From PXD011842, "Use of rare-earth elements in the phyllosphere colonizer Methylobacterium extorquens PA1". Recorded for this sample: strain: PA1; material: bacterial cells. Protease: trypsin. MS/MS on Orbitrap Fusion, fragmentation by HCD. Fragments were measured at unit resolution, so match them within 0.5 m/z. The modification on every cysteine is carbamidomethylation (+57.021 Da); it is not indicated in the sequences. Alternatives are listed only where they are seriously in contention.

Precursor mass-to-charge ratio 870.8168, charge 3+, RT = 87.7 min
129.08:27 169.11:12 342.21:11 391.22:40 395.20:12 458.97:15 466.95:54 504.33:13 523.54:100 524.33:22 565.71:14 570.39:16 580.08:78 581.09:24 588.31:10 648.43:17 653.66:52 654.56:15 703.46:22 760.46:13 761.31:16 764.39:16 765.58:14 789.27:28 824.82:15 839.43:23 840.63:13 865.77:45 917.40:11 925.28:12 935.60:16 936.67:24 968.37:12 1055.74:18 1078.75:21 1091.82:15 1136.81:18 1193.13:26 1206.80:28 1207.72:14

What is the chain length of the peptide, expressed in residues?
26 residues in total.

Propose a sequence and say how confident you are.
* KAIDAAGHPALLFVDGVSSIGSLPFK - 99%

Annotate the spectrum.
129.08 [y1-H2O] | 391.22 [y3] | 466.95 [b10²⁺] | 504.33 [y4] | 523.54 [b11²⁺] | 570.39 [b6] | 580.08 [b12²⁺] | 648.43 [y6] | 653.66 [b13²⁺ or y13²⁺] | 760.46 [b15²⁺] | 761.31 [y7] | 764.39 [b8] | 789.27 [b16²⁺] | 935.60 [y9] | 1091.82 [y11] | 1206.80 [y12] | 1207.72 [y12 iso1]

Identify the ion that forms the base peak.
The identity of the m/z 523.54 peak is b11²⁺: the first 11 residues (KAIDAAGHPAL), charge 2+.

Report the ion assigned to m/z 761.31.
The signal at m/z 761.31 is annotated y7: the last 7 residues (IGSLPFK), charge 1+.

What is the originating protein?
Serine--glyoxylate aminotransferase (KEC54_10185, A0AAX3WMZ9), residues 161 to 186; it is shared, with other genes numbering 1.

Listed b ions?
b6, b8, b10, b11, b12, b15 and b16.